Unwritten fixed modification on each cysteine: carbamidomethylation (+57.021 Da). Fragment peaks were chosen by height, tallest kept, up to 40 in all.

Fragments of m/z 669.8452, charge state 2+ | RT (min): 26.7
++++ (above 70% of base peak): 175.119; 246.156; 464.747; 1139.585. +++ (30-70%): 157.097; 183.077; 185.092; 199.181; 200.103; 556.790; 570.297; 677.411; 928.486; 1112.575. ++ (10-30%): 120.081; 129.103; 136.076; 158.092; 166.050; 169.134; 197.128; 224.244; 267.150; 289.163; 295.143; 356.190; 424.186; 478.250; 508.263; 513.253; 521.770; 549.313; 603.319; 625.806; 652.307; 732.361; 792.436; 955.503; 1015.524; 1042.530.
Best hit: AQPSYDKQFVR
Estimated probability: 99%
Modifications: none
Theoretical neutral mass: 1337.6728 Da
Precursor error: +2.3 ppm
Explained intensity: 49%
Bond coverage: 7 of 10
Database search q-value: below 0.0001
Source protein: Phosphoribosylaminoimidazole-succinocarboxamide synthase (purC, A0ABY6I7Y2)
Organism: Streptomyces peucetius
Neutral mass: 1337.676 Da
Stretches of unproven order: A1-Q2, Q8-V10
Peak assignments:
| m/z | ion |
|---|---|
| 120.08 | imm F |
| 136.08 | imm Y |
| 157.10 | internal PS-CO |
| 158.09 | y1-NH3 |
| 175.12 | y1 |
| 183.08 | b2-NH3 |
| 185.09 | internal PS |
| 200.10 | b2 |
| 478.25 | y7 2+ |
| 513.25 | y8-NH3 2+ |
| 521.77 | y8 2+ |
| 549.31 | y4 |
| 570.30 | y9 2+ |
| 625.81 | y10-NH3 2+ |
| 677.41 | y5 |
| 792.44 | y6 |
| 955.50 | y7 |
| 1042.53 | y8 |
| 1139.59 | y9 |
Probably co-isolated: ILPSPVEGKENR, charge 2, m/z 669.88; its peaks: y2 289.16, y5 603.32, y6 732.36, y8 928.49, y9 1015.52, y10 1112.58

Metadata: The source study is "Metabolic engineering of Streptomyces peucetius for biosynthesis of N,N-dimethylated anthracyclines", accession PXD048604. The sample was prepared from Streptomyces peucetius subsp. caesius. Digestion: trypsin. The spectra come from Q Exactive HF, and fragmentation was by HCD.